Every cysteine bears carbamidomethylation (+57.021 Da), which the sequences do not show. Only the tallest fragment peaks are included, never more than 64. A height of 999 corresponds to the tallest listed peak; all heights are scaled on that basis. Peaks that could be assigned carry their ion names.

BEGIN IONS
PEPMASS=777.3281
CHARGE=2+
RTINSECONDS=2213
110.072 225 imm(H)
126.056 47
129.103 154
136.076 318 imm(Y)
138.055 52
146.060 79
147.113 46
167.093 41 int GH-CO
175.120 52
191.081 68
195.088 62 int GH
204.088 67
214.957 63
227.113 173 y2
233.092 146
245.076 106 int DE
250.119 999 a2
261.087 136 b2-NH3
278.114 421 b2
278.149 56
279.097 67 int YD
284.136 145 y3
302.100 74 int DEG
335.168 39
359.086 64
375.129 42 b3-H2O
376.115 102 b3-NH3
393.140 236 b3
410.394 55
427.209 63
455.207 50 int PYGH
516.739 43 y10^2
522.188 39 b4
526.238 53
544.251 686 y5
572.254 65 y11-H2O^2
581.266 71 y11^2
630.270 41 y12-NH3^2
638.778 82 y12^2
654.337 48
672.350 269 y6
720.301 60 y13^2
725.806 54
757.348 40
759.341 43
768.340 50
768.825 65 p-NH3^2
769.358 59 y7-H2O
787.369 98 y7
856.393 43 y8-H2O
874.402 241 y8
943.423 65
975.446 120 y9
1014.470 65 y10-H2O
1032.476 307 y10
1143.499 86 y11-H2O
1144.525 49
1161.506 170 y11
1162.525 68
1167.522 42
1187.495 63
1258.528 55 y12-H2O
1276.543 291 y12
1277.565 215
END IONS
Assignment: NYDEGTSDKPYGHA
Certainty: 99%
Chemical formula: C66H92N18O26
Monoisotopic mass: 1552.6430 Da
Share of listed intensity explained: 77%
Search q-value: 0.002
From protein: 60S ribosomal protein L27 (DPMN_064641, A0A9D4CDY1)
Observed mass: 1552.642 Da
Residues the ladder does not order: P10-Y11, H13-A14

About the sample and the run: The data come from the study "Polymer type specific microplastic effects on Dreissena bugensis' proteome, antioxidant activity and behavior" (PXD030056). The sample was taken from Dreissena rostriformis bugensis. Quagga mussels (Dreissena bugensis) were exposed for nine days to microplastic particles of polyamide, polyethylene terephthalate, polystyrene or polylactic acid, or to ground mussel shell as a natural particle control. Behaviour, antioxidant enzyme activity and the digestive gland proteome were compared between exposure groups. Conditions of this sample: material: digestive gland. Proteolytic enzyme: trypsin. The mass spectrometer was Q Exactive HF-X.